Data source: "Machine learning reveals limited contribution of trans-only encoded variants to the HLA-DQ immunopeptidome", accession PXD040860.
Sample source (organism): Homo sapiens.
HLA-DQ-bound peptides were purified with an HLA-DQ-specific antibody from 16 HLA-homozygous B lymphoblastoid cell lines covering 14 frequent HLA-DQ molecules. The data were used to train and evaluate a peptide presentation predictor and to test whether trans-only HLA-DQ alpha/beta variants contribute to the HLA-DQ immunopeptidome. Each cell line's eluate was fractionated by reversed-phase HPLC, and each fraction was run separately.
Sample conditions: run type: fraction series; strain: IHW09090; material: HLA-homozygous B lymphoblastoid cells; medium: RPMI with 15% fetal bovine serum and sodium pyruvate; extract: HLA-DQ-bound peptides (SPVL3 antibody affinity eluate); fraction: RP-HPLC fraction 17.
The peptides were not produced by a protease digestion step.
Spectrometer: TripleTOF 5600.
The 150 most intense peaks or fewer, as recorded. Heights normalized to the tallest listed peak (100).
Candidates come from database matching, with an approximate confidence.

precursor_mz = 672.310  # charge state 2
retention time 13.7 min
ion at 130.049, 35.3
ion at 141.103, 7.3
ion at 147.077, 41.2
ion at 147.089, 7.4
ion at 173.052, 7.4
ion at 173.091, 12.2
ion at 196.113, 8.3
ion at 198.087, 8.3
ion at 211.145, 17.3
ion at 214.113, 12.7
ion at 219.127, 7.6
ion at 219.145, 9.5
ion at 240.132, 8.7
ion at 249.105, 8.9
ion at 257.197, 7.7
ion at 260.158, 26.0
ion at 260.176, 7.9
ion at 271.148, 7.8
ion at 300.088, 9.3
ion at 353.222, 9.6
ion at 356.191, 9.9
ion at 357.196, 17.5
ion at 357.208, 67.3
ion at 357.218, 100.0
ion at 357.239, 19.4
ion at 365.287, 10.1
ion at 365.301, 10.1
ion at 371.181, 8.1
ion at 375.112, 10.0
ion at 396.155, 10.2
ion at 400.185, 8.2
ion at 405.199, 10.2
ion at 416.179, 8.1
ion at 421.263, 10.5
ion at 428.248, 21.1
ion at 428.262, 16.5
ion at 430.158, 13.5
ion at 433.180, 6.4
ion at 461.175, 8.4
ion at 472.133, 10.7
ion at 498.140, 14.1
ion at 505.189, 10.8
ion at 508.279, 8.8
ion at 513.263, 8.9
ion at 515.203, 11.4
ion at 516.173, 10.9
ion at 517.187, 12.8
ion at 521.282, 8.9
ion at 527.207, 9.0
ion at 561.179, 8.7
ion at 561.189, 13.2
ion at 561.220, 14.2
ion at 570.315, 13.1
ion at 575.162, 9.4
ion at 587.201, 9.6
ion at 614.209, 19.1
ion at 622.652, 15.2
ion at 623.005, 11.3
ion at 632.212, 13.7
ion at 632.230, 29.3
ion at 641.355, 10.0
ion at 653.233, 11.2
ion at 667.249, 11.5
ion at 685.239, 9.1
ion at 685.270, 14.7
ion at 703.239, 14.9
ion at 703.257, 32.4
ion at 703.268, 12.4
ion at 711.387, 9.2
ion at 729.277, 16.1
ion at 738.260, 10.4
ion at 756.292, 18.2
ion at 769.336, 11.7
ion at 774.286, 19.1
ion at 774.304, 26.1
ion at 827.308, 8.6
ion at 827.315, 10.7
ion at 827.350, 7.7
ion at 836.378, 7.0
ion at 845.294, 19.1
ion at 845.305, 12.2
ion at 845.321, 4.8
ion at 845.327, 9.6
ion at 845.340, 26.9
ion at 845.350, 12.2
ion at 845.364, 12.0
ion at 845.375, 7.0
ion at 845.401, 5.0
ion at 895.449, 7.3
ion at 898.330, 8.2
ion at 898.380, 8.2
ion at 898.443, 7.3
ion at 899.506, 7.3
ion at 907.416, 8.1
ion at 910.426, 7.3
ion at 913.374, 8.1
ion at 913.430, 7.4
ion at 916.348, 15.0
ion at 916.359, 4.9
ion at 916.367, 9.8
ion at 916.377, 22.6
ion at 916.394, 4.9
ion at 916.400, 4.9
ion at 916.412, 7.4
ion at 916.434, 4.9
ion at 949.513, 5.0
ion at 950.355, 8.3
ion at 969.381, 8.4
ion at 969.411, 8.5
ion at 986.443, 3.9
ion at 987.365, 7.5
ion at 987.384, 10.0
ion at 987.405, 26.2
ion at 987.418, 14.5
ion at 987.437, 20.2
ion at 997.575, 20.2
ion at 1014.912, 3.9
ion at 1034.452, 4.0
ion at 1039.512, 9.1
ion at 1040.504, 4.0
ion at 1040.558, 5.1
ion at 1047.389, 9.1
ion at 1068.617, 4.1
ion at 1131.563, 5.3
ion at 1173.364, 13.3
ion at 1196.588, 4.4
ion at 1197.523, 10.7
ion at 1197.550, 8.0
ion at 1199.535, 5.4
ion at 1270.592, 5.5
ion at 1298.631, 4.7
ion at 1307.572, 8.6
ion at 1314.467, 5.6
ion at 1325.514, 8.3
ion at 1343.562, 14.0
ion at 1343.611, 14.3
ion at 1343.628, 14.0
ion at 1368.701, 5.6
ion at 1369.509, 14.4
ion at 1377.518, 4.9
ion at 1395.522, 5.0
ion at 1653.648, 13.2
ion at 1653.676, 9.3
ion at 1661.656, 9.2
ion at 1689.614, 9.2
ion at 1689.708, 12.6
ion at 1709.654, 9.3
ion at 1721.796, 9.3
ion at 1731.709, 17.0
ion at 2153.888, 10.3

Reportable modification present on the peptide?
Modifications to report: none.

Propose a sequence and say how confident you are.
DGDSDAAAAAAAPLQ
Chance of being right: 99%
Also possible: n/a

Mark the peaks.
y1-NH3 130.049
y1 147.077
b2 173.052
int(AAP) 240.132
y2 260.158
y3 357.218
b4 375.112
y4 428.248
b5-H2O 472.133
b6 561.179
y6 570.315
b7-H2O 614.209
b7 632.212
y7 641.355
b8-H2O 685.239
b8 703.257
b9-H2O 756.292
b9 774.286
b10-H2O 827.315
b10 845.327
b11 916.367
b12-H2O 969.381
b12 987.405
y12-NH3 1039.512
b14 1197.523

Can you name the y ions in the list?
y1, y2, y3, y4, y6 and y7.

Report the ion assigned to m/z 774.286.
m/z: 774.286 | Ion: b9 | Description: the first 9 residues (DGDSDAAAA), charge 1+

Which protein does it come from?
Tetratricopeptide repeat protein 39C (TTC39C, Q8N584), residues 14 to 28.